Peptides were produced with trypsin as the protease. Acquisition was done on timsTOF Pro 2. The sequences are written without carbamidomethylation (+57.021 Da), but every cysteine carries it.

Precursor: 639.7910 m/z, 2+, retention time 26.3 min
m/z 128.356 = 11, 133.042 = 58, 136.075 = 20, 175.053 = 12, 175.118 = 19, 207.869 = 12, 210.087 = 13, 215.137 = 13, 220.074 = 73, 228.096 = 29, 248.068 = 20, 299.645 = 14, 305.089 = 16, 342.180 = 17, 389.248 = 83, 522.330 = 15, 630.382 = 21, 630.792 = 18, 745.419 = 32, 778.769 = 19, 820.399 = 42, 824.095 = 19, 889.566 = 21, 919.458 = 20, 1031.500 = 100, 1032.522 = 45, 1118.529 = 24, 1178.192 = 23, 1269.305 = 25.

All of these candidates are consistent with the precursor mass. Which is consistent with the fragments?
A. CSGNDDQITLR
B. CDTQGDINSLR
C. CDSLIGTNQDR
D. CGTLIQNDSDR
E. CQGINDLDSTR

CSGNDDQITLR, listed as A.

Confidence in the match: firm
Ion assignments: y1 +R 175.118, y3 +TL 389.248, y5 +QI 630.382, y6 +D 745.419, y9 +GND 1031.500, y10 +S 1118.529, b2 +CS 248.068, b3 +G 305.089, a1 133.042, a2 220.074, p-H2O++ 630.792, internal IT 215.137